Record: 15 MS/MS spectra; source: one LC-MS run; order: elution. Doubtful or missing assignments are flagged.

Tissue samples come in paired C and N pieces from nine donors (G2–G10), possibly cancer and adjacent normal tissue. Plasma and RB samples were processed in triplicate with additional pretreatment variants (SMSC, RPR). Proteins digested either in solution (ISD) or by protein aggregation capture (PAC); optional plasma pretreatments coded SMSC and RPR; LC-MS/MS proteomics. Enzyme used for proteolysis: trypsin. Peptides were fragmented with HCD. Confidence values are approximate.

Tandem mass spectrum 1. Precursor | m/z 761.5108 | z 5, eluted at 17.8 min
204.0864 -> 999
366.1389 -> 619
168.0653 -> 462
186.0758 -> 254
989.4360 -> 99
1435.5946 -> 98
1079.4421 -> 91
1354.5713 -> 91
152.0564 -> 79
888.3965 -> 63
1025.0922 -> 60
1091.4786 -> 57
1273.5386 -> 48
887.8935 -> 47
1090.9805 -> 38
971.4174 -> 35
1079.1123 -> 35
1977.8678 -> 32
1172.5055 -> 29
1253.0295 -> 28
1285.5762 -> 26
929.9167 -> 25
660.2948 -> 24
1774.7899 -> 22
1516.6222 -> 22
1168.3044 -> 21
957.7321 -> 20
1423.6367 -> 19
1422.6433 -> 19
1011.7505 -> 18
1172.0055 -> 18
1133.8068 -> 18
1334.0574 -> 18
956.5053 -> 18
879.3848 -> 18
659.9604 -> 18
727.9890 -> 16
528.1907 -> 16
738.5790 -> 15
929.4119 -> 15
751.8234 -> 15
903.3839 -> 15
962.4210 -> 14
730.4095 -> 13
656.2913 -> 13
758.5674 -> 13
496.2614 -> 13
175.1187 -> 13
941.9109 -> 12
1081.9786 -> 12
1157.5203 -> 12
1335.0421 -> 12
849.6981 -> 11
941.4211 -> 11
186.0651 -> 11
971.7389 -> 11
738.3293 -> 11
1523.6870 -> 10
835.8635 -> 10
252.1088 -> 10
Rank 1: N[Glycan:HexNAc6Hex5]HTHGAC[Carbamidomethyl]LVEC[Carbamidomethyl]PSHR - highly likely
Calculated mass: 3802.5191 Da | Bond coverage: 7 of 14
Assignments:
175.1187 → y1
496.2614 → y4
656.2913 → y5
1157.5203 → y9
1285.5762 → y11
1422.6433 → y12
1523.6870 → y13
252.1088 → b2
168.0653 → HexNAc-2H2O oxonium
186.0758 → HexNAc-H2O oxonium
204.0864 → HexNAc oxonium
366.1389 → HexHexNAc oxonium
528.1907 → Hex2HexNAc oxonium
659.9604 → Y1+++
887.8935 → Y0++
989.4360 → Y1++
1090.9805 → Y2++
1172.0055 → Y3++
1253.0295 → Y4++
1334.0574 → Y5++
1774.7899 → Y0
1977.8678 → Y1
660.2948 → Y1+++ 13C
888.3965 → Y0++ 13C
1091.4786 → Y2++ 13C
1172.5055 → Y3++ 13C
1423.6367 → y12 13C

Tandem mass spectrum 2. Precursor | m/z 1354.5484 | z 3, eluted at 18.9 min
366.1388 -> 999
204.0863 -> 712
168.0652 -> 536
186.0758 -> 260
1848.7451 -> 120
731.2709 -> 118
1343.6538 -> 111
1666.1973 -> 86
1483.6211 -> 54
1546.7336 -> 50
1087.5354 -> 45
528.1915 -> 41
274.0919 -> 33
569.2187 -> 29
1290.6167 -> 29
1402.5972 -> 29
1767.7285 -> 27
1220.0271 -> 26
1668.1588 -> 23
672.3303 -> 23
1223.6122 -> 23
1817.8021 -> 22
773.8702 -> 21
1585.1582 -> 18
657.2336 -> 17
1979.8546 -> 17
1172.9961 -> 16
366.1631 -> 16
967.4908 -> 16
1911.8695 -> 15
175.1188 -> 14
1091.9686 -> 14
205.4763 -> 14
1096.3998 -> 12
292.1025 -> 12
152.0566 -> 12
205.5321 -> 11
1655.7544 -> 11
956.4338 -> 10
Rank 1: no reliable match

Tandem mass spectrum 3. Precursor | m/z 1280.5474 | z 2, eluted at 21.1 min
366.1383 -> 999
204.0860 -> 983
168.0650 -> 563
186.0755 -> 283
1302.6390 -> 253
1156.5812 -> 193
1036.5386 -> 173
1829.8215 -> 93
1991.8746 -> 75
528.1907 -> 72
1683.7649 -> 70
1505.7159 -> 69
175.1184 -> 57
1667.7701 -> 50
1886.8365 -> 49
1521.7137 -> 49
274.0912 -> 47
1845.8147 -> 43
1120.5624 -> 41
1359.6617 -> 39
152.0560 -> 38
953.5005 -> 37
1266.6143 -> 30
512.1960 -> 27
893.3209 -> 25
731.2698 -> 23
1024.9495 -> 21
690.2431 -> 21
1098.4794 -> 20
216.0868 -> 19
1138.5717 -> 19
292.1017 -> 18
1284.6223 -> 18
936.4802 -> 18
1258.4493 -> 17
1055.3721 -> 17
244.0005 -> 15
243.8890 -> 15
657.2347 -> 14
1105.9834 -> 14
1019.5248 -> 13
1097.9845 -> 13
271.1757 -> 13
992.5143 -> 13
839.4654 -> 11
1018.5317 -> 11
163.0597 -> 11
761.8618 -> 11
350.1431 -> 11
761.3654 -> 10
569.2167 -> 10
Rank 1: NTTSYVLR plus an N-glycan near 1607 Da; its composition is open - highly likely
Assignments:
175.1184 → y1
839.4654 → y7
271.1757 → y2-NH3
168.0650 → HexNAc-2H2O oxonium
186.0755 → HexNAc-H2O oxonium
204.0860 → HexNAc oxonium
366.1383 → HexHexNAc oxonium
512.1960 → HexHexNAcFuc oxonium
528.1907 → Hex2HexNAc oxonium
761.3654 → Y3++
953.5005 → Y0
1156.5812 → Y1
1302.6390 → Y1+Fuc
1359.6617 → Y2
1505.7159 → Y2+Fuc
1521.7137 → Y3
1683.7649 → Y4
1845.8147 → Y5
761.8618 → Y3++ 13C

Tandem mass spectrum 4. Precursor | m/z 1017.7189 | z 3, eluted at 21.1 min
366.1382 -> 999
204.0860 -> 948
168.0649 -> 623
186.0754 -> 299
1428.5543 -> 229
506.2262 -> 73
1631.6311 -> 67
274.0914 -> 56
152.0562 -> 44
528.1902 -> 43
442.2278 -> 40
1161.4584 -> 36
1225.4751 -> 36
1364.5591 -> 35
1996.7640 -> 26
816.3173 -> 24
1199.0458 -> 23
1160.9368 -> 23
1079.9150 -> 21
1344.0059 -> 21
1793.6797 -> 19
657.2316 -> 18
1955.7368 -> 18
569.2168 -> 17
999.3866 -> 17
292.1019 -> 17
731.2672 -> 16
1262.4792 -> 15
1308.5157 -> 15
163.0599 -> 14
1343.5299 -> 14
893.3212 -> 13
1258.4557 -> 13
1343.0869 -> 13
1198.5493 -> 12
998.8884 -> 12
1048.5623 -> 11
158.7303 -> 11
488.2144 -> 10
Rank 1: none found

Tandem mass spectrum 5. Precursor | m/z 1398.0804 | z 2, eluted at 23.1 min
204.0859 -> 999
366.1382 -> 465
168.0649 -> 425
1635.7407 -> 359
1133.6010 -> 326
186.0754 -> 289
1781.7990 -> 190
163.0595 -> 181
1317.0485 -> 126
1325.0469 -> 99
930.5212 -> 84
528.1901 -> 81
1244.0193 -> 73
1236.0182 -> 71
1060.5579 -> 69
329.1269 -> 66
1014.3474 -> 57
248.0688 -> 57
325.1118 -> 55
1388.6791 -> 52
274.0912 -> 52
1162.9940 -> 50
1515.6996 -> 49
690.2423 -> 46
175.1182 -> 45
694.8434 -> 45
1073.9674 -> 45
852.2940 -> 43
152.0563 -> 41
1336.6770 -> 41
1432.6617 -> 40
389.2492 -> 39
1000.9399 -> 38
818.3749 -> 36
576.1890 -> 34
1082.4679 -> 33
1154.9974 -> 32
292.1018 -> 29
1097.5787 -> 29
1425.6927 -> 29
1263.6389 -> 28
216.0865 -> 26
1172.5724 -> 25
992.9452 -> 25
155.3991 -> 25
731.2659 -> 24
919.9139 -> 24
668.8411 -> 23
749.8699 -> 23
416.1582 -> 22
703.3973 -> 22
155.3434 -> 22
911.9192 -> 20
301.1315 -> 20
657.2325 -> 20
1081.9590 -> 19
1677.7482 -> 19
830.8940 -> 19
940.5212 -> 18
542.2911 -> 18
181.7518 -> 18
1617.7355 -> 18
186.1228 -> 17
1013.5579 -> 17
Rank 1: SC[Carbamidomethyl]PAC[Carbamidomethyl]PGSNITIR with an N-glycan of about 1362 Da, composition not settled - highly likely
Assignments:
175.1182 → y1
389.2492 → y3
248.0688 → b2
416.1582 → b4
576.1890 → b5
168.0649 → HexNAc-2H2O oxonium
186.0754 → HexNAc-H2O oxonium
204.0859 → HexNAc oxonium
366.1382 → HexHexNAc oxonium
528.1901 → Hex2HexNAc oxonium
818.3749 → Y1++
919.9139 → Y2++
992.9452 → Y2+Fuc++
1000.9399 → Y3++
1081.9590 → Y4++
1162.9940 → Y5++
1432.6617 → Y0
1635.7407 → Y1
1781.7990 → Y1+Fuc
329.1269 → int C[Carbamidomethyl]PA
1082.4679 → Y4++ 13C

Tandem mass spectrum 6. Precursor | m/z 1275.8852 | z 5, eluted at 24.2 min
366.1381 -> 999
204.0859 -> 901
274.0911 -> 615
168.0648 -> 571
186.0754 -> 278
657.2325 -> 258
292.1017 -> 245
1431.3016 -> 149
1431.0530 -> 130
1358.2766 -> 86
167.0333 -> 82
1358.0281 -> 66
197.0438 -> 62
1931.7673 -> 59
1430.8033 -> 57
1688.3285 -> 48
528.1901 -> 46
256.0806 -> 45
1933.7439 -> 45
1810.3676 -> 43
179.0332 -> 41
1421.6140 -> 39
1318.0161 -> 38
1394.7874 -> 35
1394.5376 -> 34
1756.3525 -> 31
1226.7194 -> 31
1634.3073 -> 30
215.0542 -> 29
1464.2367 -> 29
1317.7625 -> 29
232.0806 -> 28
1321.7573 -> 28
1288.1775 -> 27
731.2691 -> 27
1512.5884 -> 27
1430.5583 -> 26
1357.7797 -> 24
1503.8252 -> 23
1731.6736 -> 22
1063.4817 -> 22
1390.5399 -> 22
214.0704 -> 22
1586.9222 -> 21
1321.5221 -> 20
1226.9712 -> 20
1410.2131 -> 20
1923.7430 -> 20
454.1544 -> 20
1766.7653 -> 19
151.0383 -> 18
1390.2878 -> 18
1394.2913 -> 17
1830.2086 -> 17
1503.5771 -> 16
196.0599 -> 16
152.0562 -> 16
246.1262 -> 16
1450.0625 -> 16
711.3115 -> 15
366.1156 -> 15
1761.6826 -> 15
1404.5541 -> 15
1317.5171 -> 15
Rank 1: no peptide assigned

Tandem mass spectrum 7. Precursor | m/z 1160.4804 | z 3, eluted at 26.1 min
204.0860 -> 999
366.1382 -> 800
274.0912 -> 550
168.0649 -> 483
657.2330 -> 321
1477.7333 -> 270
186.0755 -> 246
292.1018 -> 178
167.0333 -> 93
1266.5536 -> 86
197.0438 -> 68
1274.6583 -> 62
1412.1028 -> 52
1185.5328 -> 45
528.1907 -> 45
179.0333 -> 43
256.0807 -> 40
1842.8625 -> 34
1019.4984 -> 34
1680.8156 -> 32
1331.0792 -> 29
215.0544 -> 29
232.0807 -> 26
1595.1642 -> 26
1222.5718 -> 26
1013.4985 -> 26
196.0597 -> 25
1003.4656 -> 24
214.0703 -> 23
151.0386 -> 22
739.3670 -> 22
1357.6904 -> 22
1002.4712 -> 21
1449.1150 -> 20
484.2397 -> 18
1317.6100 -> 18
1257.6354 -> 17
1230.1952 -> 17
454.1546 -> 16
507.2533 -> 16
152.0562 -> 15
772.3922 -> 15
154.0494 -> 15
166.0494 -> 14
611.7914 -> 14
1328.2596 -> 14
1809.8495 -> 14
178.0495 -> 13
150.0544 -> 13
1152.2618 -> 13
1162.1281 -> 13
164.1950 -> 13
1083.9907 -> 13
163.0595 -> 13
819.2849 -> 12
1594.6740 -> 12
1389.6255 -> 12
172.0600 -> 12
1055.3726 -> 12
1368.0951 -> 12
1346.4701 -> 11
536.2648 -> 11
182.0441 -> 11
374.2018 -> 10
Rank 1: unassigned

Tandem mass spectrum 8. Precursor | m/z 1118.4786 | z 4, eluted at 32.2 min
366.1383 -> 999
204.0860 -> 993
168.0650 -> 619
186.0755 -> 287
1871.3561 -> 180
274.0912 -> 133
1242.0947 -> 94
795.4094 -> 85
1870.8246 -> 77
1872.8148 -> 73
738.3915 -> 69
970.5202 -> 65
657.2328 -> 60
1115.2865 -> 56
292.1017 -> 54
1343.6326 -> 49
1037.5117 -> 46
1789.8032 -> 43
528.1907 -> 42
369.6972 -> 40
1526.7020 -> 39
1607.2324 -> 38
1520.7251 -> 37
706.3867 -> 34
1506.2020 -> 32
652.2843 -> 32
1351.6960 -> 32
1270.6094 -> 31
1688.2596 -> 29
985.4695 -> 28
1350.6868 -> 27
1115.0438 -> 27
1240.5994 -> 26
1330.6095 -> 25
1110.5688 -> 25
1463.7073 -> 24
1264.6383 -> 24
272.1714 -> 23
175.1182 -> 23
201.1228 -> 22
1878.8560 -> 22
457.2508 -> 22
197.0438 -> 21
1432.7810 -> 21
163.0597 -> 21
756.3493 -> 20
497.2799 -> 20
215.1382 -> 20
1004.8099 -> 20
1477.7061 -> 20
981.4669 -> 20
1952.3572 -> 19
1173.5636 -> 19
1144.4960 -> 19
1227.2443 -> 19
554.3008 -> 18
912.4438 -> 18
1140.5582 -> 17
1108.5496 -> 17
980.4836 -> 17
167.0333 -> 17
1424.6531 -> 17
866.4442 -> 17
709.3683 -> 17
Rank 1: TINGIHSNISVSYLEGC[Carbamidomethyl]YPR, glycosylated (about 2191 Da of glycan, composition uncertain) - highly likely
Assignments:
175.1182 → y1
272.1714 → y2
652.2843 → y5
1144.4960 → y9
1330.6095 → y11
215.1382 → b2
168.0650 → HexNAc-2H2O oxonium
186.0755 → HexNAc-H2O oxonium
204.0860 → HexNAc oxonium
366.1383 → HexHexNAc oxonium
528.1907 → Hex2HexNAc oxonium
1140.5582 → Y0++
1242.0947 → Y1++
1343.6326 → Y2++
1424.6531 → Y3++
201.1228 → int IS

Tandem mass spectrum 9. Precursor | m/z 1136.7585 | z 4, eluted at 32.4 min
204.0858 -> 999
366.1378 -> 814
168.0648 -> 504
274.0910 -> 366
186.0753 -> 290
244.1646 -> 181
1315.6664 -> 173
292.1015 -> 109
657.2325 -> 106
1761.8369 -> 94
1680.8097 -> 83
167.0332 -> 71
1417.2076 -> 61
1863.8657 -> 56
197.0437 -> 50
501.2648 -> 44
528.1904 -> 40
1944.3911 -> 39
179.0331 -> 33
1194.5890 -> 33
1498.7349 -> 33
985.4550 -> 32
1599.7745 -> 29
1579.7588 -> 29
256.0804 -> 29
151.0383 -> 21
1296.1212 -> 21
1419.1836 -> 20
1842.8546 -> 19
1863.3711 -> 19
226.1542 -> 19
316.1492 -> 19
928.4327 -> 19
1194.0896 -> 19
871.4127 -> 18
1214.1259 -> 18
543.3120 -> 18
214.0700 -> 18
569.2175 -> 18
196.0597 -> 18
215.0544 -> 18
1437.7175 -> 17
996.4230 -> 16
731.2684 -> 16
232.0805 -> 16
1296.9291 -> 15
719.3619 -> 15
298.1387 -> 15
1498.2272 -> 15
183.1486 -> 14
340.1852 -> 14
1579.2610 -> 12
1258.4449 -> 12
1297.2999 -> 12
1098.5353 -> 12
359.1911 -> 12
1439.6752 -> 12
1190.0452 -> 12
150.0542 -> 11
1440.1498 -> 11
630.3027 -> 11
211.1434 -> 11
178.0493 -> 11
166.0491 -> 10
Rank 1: unknown

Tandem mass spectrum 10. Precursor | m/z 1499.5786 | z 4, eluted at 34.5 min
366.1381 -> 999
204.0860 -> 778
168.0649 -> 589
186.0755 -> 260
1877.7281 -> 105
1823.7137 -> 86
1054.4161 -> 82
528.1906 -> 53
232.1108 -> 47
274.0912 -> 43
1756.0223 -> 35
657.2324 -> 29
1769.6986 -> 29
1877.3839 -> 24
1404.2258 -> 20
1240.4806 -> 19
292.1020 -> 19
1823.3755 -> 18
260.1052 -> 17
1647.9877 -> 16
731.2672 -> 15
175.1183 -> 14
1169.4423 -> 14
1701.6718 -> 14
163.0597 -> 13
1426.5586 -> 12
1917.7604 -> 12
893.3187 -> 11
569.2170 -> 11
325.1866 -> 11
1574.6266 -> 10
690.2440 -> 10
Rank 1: not identified

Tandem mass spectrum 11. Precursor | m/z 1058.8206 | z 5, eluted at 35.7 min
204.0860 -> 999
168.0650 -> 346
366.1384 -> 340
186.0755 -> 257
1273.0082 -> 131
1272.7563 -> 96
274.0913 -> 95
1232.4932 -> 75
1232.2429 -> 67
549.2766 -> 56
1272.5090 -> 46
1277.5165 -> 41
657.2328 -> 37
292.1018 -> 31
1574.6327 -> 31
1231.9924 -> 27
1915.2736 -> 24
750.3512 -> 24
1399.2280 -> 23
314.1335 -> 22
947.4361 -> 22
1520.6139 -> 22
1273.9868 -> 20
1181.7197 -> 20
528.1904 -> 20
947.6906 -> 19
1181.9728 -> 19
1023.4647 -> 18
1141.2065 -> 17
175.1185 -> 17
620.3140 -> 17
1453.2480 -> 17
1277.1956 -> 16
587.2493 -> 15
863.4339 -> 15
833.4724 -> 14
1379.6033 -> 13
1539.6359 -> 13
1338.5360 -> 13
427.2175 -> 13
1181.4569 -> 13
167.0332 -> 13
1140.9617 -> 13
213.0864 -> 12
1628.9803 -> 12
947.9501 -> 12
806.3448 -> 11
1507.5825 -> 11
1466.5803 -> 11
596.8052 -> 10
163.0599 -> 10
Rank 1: unidentified

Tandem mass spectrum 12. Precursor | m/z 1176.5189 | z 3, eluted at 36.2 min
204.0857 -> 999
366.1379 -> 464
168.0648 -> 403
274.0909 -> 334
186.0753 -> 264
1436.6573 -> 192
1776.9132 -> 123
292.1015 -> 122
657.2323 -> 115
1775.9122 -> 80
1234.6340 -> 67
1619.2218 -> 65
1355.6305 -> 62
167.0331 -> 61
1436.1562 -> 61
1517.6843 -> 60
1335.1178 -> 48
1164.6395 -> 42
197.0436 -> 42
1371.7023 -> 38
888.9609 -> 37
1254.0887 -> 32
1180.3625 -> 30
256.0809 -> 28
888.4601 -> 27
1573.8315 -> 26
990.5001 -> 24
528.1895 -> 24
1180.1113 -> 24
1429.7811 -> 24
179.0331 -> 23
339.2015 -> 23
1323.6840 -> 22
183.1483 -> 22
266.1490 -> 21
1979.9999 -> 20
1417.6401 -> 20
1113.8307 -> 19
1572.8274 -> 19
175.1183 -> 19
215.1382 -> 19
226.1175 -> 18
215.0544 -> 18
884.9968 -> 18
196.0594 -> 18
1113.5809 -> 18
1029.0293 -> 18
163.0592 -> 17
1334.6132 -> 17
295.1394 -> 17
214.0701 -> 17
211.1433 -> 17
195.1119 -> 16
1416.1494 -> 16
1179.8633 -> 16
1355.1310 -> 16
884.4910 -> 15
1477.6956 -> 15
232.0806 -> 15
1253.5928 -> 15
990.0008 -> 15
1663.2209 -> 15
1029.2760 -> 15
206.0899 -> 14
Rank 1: unidentified

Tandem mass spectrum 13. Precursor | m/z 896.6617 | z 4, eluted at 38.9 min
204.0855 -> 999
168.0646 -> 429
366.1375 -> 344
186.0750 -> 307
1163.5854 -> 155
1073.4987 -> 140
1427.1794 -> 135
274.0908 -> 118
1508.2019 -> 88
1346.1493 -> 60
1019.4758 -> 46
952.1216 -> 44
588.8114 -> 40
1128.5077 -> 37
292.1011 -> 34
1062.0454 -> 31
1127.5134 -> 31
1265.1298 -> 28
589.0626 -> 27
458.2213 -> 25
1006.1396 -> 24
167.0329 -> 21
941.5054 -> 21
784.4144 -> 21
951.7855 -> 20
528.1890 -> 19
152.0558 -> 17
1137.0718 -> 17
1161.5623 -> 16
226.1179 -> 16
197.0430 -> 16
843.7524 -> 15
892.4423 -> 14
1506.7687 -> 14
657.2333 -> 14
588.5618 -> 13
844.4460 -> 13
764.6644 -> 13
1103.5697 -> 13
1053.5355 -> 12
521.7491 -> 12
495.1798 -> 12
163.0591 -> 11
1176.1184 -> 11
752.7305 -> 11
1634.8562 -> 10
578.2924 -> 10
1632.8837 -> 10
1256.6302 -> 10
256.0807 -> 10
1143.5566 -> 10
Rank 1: VDKDLQSLEDILHQVENK carrying about 1461 Da of N-glycan of unsettled composition - highly likely
Assignments:
458.2213 → b4
1143.5566 → b10
1256.6302 → b11
1506.7687 → b13
168.0646 → HexNAc-2H2O oxonium
186.0750 → HexNAc-H2O oxonium
204.0855 → HexNAc oxonium
366.1375 → HexHexNAc oxonium
528.1890 → Hex2HexNAc oxonium
843.7524 → Y2+++
951.7855 → Y4+++
1062.0454 → Y0++
1163.5854 → Y1++
1265.1298 → Y2++
1346.1493 → Y3++
1427.1794 → Y4++
1508.2019 → Y5++
952.1216 → Y4+++ 13C

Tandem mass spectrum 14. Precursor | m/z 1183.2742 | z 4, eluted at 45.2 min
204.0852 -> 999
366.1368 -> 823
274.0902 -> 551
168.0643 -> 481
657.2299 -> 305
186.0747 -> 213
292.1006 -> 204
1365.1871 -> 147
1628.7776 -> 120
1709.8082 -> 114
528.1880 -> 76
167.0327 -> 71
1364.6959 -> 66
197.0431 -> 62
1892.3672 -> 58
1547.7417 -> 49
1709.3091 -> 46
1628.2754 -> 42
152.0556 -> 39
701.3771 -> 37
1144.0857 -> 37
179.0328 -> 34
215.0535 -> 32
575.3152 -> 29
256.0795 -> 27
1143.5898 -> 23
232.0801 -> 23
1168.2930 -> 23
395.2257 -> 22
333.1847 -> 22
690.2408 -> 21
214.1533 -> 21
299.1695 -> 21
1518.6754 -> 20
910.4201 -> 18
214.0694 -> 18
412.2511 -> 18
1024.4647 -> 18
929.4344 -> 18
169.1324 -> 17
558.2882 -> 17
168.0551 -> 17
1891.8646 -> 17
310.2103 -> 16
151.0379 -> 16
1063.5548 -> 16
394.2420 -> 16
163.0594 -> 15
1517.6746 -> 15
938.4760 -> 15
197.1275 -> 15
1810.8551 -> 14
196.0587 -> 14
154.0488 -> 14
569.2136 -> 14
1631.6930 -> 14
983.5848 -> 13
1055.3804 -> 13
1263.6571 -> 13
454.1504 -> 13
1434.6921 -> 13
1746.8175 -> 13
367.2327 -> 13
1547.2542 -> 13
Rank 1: QIGLYPVLVIDSSGYVNPN[Glycan:HexNAc4Hex5NeuAc2]YTGR - highly likely
Calculated mass: 4729.0686 Da | Bond coverage: 5 of 22
Assignments:
333.1847 → y3
299.1695 → b3
412.2511 → b4
575.3152 → b5
983.5848 → b9
394.2420 → b4-H2O
395.2257 → b4-NH3
558.2882 → b5-NH3
214.1533 → a2
168.0643 → HexNAc-2H2O oxonium
186.0747 → HexNAc-H2O oxonium
204.0852 → HexNAc oxonium
274.0902 → NeuAc-H2O oxonium
292.1006 → NeuAc oxonium
366.1368 → HexHexNAc oxonium
528.1880 → Hex2HexNAc oxonium
657.2299 → HexHexNAcNeuAc oxonium
1364.6959 → Y1++
1547.2542 → Y3++
1628.2754 → Y4++
1709.3091 → Y5++
169.1324 → int PV-CO
197.1275 → int PV
310.2103 → int PVL
1365.1871 → Y1++ 13C
1628.7776 → Y4++ 13C
1709.8082 → Y5++ 13C

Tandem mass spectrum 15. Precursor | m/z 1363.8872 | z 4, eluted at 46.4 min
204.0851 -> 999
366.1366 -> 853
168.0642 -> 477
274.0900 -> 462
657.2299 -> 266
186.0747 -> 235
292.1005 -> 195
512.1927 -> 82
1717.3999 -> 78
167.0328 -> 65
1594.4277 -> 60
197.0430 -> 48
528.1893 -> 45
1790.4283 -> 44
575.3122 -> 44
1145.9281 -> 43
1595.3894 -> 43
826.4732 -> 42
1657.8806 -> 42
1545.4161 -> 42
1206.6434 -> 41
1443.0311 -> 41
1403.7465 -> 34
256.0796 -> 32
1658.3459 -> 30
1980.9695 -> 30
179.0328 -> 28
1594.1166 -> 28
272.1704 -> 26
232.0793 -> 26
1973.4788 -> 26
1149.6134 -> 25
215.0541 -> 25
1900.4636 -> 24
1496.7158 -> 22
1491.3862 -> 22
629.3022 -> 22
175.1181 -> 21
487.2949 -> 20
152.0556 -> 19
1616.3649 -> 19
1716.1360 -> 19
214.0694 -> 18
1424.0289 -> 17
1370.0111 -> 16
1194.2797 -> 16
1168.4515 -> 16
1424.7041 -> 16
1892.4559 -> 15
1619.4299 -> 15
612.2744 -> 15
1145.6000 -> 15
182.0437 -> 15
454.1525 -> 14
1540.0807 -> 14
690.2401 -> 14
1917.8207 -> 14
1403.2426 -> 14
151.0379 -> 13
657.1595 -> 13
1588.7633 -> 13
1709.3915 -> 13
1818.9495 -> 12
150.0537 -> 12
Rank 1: TAGWNVPIGTLRPFLN[Glycan:HexNAc4Hex6Fuc1NeuAc1]WTGPPEPIEAAVAR - highly likely
Calculated mass: 5451.4914 Da | Bond coverage: 6 of 29
Assignments:
175.1181 → y1
487.2949 → y5
826.4732 → y8
1149.6134 → y11
575.3122 → y11++
1206.6434 → y12
629.3022 → b6
612.2744 → b6-NH3
168.0642 → HexNAc-2H2O oxonium
186.0747 → HexNAc-H2O oxonium
204.0851 → HexNAc oxonium
274.0900 → NeuAc-H2O oxonium
292.1005 → NeuAc oxonium
366.1366 → HexHexNAc oxonium
512.1927 → HexHexNAcFuc oxonium
528.1893 → Hex2HexNAc oxonium
657.2299 → HexHexNAcNeuAc oxonium
1717.3999 → Y1++
1790.4283 → Y1+Fuc++
1818.9495 → Y2++
1980.9695 → Y4++